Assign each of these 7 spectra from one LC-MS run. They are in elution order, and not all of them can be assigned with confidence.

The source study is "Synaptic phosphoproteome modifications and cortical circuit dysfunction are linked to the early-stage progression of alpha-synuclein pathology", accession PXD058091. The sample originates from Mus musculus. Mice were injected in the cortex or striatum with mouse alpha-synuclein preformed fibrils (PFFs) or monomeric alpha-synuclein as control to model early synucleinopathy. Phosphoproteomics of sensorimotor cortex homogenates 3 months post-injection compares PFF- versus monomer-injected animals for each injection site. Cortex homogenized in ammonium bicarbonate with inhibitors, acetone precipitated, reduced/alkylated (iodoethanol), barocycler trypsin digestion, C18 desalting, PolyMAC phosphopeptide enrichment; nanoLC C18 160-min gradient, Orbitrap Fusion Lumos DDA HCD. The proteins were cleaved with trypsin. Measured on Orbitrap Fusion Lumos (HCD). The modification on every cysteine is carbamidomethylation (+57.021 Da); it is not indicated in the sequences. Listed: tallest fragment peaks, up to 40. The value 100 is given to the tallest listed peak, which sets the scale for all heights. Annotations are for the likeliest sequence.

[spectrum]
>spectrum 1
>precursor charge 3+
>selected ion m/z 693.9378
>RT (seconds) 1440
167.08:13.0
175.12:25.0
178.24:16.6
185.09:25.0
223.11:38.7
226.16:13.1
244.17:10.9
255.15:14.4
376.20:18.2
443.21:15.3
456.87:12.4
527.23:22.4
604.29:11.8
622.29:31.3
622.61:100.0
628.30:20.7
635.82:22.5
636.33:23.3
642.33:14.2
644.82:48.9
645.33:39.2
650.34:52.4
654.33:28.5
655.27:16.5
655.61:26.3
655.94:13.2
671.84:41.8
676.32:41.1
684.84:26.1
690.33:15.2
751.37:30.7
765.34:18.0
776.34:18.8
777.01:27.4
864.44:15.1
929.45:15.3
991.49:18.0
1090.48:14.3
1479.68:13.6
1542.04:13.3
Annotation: nothing assigned
Best match: unknown

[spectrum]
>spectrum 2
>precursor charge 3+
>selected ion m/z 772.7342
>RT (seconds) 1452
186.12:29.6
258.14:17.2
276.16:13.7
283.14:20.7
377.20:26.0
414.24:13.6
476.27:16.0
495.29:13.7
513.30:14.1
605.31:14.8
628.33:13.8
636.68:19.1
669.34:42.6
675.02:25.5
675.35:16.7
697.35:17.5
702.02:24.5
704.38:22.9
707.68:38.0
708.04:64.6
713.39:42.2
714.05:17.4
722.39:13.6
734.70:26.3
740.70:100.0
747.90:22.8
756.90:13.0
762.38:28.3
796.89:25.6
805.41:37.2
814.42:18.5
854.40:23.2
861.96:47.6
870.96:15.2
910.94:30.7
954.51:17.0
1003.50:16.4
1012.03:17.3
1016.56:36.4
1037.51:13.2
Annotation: y7-NH3 2+ at 377.20, b5 at 414.24
Best match: AAIASIPVGSFESGTTGRPGSTPR
Confidence: weak, 40%

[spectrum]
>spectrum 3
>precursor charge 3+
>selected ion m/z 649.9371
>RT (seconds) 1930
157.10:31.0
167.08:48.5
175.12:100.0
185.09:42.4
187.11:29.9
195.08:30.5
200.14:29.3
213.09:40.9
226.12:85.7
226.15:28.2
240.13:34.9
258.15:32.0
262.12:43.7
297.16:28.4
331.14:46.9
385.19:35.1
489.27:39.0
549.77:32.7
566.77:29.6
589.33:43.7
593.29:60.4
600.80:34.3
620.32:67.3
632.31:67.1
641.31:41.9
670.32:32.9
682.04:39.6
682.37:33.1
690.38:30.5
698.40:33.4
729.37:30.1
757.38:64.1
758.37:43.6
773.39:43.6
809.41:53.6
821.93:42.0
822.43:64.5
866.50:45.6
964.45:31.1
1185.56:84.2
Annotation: nothing assigned
Best match: no confident match

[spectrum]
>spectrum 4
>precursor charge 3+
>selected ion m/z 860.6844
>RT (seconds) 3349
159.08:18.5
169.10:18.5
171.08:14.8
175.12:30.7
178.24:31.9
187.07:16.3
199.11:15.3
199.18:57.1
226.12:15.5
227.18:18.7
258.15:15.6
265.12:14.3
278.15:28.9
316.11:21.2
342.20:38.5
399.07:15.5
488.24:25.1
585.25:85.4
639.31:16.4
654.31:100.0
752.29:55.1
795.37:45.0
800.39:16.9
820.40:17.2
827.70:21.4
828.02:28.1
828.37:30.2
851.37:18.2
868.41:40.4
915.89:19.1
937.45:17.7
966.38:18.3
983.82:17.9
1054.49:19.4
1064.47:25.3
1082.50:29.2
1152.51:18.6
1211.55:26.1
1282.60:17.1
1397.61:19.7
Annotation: nothing assigned
Best match: none found

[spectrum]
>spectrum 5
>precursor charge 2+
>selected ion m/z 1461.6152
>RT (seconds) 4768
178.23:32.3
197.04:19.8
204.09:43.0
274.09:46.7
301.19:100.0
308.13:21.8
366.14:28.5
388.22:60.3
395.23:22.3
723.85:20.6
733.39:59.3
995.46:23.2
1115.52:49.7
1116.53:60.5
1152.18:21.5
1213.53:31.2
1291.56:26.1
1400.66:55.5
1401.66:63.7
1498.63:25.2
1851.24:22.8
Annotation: y3 at 301.19, b3 at 308.13, y4 at 388.22, int. SPPL at 395.23, y7 at 733.39, y11-H3PO4 at 1115.52, y11-H3PO4 13C at 1116.53, y11 at 1213.53, y14-H3PO4 at 1400.66, y14-H3PO4 13C at 1401.66, y14 at 1498.63
Best match: GYSYFTGSSPPLS(ph)PSTPSES(ph)PTFSPGK
Confidence: very weak, 20%
Alternatives: GYSYFTGSS(ph)PPLSPSTPSES(ph)PTFSPGK (very weak, 20%)
The fragments leave the site open.

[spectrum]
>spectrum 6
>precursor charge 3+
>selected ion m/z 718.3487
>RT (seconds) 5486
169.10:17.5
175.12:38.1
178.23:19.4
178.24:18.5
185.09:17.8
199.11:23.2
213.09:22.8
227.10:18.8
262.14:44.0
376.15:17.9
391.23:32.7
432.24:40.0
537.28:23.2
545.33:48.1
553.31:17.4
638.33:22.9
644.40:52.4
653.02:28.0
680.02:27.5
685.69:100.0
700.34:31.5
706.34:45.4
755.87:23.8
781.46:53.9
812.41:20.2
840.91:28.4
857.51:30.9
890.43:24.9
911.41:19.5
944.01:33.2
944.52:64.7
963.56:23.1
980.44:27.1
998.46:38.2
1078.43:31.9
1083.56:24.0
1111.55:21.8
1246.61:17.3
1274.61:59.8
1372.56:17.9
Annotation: y2 at 262.14, y7 2+ at 391.23, y4 at 432.24, b5-H3PO4 at 537.28, y5 at 545.33, b6-H3PO4 at 638.33, y6 at 644.40, p-H3PO4 3+ at 685.69, b13-H3PO4 2+ at 706.34, b14-H3PO4 2+ at 755.87, y7 at 781.46, b15-H3PO4 2+ at 812.41, b16-H3PO4 2+ at 840.91, b9-H3PO4 at 911.41, y8 at 944.52, b10-H3PO4 at 998.46, b10-H2O at 1078.43, b11-H3PO4 at 1111.55, b12-H3PO4 at 1274.61, b12 at 1372.56
Best match: (pyro)-QRSLS(ph)TSGESLYHVLGLDK
Confidence: weak, 55%
Alternatives: (pyro)-QRS(ph)LSTSGESLYHVLGLDK (very weak, 25%); (pyro)-QRSLST(ph)SGESLYHVLGLDK (very weak, 10%); (pyro)-QRSLSTS(ph)GESLYHVLGLDK (very weak, 5%)
The fragments leave the site open.

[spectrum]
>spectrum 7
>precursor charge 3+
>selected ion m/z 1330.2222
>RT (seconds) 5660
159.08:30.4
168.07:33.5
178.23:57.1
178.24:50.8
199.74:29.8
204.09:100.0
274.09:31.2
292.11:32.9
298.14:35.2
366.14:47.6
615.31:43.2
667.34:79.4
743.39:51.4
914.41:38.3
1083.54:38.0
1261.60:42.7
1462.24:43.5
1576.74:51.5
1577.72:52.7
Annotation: nothing assigned
Best match: unassigned